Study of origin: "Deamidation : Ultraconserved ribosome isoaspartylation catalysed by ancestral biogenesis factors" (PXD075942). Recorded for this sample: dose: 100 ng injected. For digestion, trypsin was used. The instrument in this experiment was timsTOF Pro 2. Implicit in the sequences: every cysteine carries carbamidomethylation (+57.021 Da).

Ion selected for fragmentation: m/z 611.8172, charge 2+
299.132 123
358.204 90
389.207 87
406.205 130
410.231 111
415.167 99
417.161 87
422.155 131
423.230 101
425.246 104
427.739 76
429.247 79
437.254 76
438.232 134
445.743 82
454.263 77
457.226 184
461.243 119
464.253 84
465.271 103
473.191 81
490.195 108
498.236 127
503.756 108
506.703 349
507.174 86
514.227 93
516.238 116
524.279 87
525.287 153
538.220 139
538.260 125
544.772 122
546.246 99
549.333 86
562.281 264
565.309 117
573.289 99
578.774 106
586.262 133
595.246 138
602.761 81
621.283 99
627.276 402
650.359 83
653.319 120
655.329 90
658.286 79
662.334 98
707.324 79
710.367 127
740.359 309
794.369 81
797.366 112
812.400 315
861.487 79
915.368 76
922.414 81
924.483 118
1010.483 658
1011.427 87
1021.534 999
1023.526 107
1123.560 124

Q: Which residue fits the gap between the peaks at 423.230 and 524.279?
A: The separation is 101.049, consistent with threonine (T) at residue mass 101.048.

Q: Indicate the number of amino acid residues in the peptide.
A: 10 residues.

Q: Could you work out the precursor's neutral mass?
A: 1221.620 Da, which is the difference m/z − 1.00728 multiplied by 2.

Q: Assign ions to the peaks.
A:
* 423.230 = y3 +TFR
* 524.279 = y4 +T
* 653.319 = y5 +E
* 1010.483 = y8 +DEL
* 1123.560 = y9 +I
* 562.281 = y9^2+
* 457.226 = b4
* 406.205 = y3-NH3

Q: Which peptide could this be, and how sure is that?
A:
* VIDELETTFR | confident, 99%

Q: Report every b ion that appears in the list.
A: b4.

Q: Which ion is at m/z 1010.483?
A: At m/z 1010.483: y8, corresponding to the last 8 residues (DELETTFR), charge 1+.

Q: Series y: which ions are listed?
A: y3, y4, y5, y8 and y9.

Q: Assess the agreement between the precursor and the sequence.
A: Using the theoretical m/z of 611.8193, one obtains an error of -3.5 ppm.